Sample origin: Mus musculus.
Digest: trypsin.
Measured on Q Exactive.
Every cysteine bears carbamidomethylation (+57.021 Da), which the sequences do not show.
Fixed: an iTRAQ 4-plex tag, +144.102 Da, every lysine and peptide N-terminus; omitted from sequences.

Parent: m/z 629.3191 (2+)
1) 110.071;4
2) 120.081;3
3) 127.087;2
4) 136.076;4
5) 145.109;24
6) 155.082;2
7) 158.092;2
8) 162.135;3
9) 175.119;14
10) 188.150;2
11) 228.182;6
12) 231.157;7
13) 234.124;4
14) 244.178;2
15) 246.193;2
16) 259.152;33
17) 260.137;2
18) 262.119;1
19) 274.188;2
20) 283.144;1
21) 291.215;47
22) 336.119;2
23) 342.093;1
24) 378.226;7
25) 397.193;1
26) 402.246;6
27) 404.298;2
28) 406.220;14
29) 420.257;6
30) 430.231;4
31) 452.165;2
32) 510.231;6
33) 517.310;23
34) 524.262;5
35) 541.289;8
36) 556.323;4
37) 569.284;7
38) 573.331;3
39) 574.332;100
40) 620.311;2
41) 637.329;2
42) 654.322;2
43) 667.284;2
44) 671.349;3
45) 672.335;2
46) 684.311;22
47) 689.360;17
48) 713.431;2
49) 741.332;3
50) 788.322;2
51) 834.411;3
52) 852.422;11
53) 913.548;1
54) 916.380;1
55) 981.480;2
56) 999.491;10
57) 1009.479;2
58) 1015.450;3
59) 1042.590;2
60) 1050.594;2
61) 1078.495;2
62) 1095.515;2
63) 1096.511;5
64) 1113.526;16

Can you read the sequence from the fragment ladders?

Precursor m/z 629.3191 at 2+ works out to 1256.624 Da neutral mass.

From a start of water plus a proton (19.018), the y ions read from the C-terminal end:
y1 291.215: +272.197 = K(+144.10)
y2 420.257: +129.042 = E
y3 517.310: +97.053 = P
y4 574.332: +57.022 = G
y5 689.360: +115.028 = D
y6 852.422: +163.062 = Y
y7 999.491: +147.069 = F
Last y ion to MH+: 258.14 = N with the terminal +144.10

b series read N-terminus first; origin at a proton (1.007):
b1 259.152: +258.145 = N with the terminal +144.10
b2 406.220: +147.068 = F
b3 569.284: +163.064 = Y
b4 684.311: +115.027 = D
b5 741.332: +57.021 = G
Beyond the last b ion, up to the whole peptide (MH+, less water): 498.29 = an unread stretch

The assignment is NFYDGPEK, and calculation gives its mass as 1256.628 Da.

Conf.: 99%
Interpreted peaks: imm(F) at 120.08, int. GP-CO at 127.09, imm(Y) at 136.08, tag ion at 145.11, int. GP at 155.08, a1 at 231.16, b1 at 259.15, y1-NH3 at 274.19, y1 at 291.22, int. YDG at 336.12, a2 at 378.23, y2-H2O at 402.25, b2 at 406.22, y2 at 420.26, y3 at 517.31, a3 at 541.29, y4-H2O at 556.32, b3 at 569.28, y4 at 574.33, precursor-H2O++ at 620.31, b4-NH3 at 667.28, y5-H2O at 671.35, y5-NH3 at 672.34, b4 at 684.31, y5 at 689.36, b5 at 741.33, y6-H2O at 834.41, y6 at 852.42, y7-H2O at 981.48, y7 at 999.49